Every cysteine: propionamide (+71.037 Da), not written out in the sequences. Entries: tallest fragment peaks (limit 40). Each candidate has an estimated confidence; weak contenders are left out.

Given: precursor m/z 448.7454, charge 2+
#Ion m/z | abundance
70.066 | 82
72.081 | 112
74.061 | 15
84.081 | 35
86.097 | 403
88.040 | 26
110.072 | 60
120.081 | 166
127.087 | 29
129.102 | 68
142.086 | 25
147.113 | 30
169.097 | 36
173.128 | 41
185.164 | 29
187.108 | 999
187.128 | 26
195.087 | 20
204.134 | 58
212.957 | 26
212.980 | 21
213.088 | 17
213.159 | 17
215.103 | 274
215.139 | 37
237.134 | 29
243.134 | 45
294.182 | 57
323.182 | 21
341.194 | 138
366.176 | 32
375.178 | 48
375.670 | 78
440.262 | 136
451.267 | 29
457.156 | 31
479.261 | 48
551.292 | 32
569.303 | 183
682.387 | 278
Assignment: DVIEVHGK
Estimated probability: 99%
Mass error: -0.1 ppm | Bonds covered: 6 of 7 | Species: Bos taurus | Precursor neutral mass: 895.476 Da | Residues whose order the peaks leave open: D1-V2
Labelled peaks:
187.108 a2+
86.097 immonium L/I
682.387 y6+
215.103 b2+
569.303 y5+
341.194 y3+
440.262 y4+
72.081 immonium V
129.102 y1-H2O+
110.072 immonium H
204.134 y2+
479.261 int. IEVH
243.134 int. IE
215.139 int. IE-CO
84.081 immonium K-NH3
551.292 y5-H2O+
366.176 int. EVH
147.113 y1+
237.134 int. VH
185.164 int. VI-CO
88.040 a1+
323.182 y3-H2O+
195.087 int. HG
213.159 int. VI

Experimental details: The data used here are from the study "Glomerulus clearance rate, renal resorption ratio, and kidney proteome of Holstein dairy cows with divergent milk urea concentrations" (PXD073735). The specimen is from Bos taurus. The sample: strain: German Holstein; material: kidney cortex and medulla; medium: total mixed ration, 15% crude protein. For digestion, trypsin was used. Instrument | Q Exactive HF.